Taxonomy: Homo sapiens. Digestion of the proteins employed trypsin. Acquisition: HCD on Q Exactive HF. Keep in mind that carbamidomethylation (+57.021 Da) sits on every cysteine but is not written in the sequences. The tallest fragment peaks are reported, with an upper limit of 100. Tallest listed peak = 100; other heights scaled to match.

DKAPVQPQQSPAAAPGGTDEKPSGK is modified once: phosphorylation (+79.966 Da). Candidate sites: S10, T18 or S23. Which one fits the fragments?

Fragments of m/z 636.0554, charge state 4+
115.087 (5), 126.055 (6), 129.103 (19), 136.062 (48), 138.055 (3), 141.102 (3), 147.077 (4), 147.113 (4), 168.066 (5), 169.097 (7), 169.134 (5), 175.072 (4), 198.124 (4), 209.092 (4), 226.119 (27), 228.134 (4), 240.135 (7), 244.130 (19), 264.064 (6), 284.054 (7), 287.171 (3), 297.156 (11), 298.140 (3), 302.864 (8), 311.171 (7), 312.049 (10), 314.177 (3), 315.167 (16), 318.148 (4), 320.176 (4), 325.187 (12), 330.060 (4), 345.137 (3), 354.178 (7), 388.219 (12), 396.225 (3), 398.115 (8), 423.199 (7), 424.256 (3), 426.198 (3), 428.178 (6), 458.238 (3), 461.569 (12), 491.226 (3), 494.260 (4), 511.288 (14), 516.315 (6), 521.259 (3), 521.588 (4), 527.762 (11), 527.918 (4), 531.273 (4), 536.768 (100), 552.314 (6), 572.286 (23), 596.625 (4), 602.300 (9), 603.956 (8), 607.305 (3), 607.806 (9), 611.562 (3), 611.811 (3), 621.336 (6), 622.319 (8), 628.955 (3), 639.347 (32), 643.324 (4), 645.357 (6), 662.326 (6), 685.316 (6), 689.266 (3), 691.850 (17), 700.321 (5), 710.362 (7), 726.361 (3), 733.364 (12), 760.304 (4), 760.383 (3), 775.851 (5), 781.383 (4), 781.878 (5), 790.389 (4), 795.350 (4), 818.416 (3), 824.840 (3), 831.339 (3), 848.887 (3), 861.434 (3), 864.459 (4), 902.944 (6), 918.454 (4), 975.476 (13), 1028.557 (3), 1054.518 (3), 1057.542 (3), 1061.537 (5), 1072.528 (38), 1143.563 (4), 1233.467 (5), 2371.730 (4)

Assigned site S10: DKAPVQPQQS(ph)PAAAPGGTDEKPSGK. Localization to S10 is in line with y11++ at 536.768, y12++ at 572.286 and y11 at 1072.528; localization to T18 is not. Ion evidence (y11++ at 536.768, y12++ at 572.286 and y11 at 1072.528) fits S10, not S23.

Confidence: almost certain
Interpreted peaks:
129.103 y1-H2O
141.102 internal AP-CO
147.113 y1
169.097 internal AP
226.119 b2-H2O
228.134 internal VQ
240.135 internal PAA
244.130 b2
287.171 a3
297.156 b3-H2O
298.140 b3-NH3
311.171 b6-H2O++
314.177 y6-H2O++
315.167 b3
320.176 b6++
325.187 internal PVQ
354.178 internal QPQ
388.219 y4
396.225 internal APVQ
428.178 internal PGGTD
461.569 y15+++
494.260 b5-NH3
511.288 b5
516.315 y5
527.762 y11-H2O++
531.273 b10-H3PO4++
536.768 y11++
572.286 y12++
607.806 y13++
611.562 prec-H3PO4++++
611.811 prec-H3PO4++++ isotope
621.336 b6-H2O
622.319 b6-NH3
639.347 b6
643.324 y14++
645.357 y6
689.266 internal PQQS(ph)PA
691.850 y15++
726.361 y16-H3PO4++
760.383 y7
790.389 y17-H3PO4++
861.434 y8
864.459 b8
902.944 y19-H3PO4++
918.454 y9
975.476 y10
1054.518 y11-H2O
1061.537 b10-H3PO4
1072.528 y11
1143.563 y12